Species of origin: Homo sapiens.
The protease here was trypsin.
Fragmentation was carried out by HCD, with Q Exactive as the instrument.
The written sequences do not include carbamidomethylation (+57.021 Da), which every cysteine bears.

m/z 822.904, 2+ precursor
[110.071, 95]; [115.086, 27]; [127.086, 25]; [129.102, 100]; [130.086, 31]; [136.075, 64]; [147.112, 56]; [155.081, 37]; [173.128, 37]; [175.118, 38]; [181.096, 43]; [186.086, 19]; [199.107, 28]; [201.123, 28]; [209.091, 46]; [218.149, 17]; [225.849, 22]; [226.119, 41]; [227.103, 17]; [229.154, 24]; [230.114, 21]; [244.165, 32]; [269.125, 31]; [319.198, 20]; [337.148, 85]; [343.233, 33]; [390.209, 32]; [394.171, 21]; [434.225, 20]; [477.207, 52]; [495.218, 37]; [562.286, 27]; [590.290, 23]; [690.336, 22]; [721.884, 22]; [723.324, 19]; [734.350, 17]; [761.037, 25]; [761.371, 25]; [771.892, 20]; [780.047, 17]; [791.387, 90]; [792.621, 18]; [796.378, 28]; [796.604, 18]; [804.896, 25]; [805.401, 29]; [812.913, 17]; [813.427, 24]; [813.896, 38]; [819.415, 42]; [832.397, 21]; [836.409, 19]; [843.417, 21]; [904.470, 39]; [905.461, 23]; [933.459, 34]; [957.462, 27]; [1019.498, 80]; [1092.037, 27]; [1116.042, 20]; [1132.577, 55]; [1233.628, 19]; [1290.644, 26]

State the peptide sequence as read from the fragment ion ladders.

Converting the precursor at m/z 822.904 (2+) to neutral mass gives 1643.793 Da.

y ladder, read from the C-terminal end, beginning with water plus a proton (19.018):
y1 147.112: +128.094 = K
y2 218.149: +71.037 = A
y3 319.198: +101.049 = T
y4 434.225: +115.027 = D
y5 562.286: +128.061 = Q
y6 690.336: +128.050 = Q
y7 791.387: +101.051 = T
y8 904.470: +113.083 = L/I
y9 1019.498: +115.028 = D
y10 1132.577: +113.079 = L/I
y11 1233.628: +101.051 = T
y12 1290.644: +57.016 = G
Remainder from the last y ion to MH+: 354.16 = a stretch that the mass alone does not identify

That gives <354.16>GTLDLTQQDTAK; these steps do not settle the rest. Mass does not tell L from I, so L stands for either.

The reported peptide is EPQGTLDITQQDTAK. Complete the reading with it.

354.16 Da is EPQ, whose residues add up to 354.154.
Peptide mass: 1643.800 Da (calculated).

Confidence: high, 99%
What each peak is:
129.102  y1-H2O
130.086  y1-NH3
147.112  y1
199.107  a2
201.123  y2-NH3
209.091  b2-H2O
218.149  y2
227.103  b2
319.198  y3
337.148  b3-H2O
394.171  b4-H2O
434.225  y4
495.218  b5-H2O
562.286  y5
690.336  y6
723.324  b7-H2O
791.387  y7
813.896  prec-H2O++
836.409  b8-H2O
904.470  y8
1019.498  y9
1132.577  y10
1233.628  y11
1290.644  y12